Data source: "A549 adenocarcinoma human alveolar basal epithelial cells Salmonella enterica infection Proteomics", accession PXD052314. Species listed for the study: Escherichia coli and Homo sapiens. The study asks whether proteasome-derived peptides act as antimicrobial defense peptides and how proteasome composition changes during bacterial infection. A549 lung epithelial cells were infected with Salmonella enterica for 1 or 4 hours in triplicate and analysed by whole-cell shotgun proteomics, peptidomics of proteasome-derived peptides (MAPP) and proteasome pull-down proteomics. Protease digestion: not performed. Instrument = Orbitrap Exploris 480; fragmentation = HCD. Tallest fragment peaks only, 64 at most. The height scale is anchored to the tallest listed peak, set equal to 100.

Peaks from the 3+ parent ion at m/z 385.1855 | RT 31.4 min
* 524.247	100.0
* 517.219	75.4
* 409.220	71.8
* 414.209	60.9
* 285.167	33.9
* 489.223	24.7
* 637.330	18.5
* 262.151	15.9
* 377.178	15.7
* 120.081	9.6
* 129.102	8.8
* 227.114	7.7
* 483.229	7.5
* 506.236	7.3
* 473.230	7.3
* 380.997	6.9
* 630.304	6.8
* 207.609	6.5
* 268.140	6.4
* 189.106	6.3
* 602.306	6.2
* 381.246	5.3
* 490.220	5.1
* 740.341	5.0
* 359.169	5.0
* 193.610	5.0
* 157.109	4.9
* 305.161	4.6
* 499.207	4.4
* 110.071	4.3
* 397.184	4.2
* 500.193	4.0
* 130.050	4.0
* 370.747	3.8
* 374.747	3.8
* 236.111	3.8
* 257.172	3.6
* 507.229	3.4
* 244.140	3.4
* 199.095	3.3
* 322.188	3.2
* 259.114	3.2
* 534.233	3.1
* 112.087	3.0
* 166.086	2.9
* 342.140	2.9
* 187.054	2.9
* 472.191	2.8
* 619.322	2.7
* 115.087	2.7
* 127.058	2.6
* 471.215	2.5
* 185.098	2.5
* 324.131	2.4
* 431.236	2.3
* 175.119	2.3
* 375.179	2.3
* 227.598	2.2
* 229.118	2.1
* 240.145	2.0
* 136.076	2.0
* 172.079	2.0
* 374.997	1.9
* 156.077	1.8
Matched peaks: 166.086 (y1+); 322.188 (y2+); 409.220 (y3+); 524.247 (y4+); 637.330 (y5+); 740.341 (y6+); 285.167 (b2+); 414.209 (b3+); 207.609 (b3++); 517.219 (b4+); 259.114 (b4++); 630.304 (b5+); 305.161 (y2-NH3+); 506.236 (y4-H2O+); 619.322 (y5-H2O+); 490.220 (y8-H2O++); 268.140 (b2-NH3+); 397.184 (b3-NH3+); 199.095 (b3-NH3++); 499.207 (b4-H2O+); 500.193 (b4-NH3+); 257.172 (a2+); 489.223 (a4+); 602.306 (a5+); 229.118 (internal LD); 244.140 (internal SR); 359.169 (internal DSR); 112.087 (immonium R-NH3); 120.081 (immonium F)
Hits:
* RQECLDSRF | 0.99
PTMs: none | Elemental formula: C47H76N16O16S | Monoisotopic mass: 1152.5346 Da | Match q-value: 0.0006 | Neutral mass: 1152.535 Da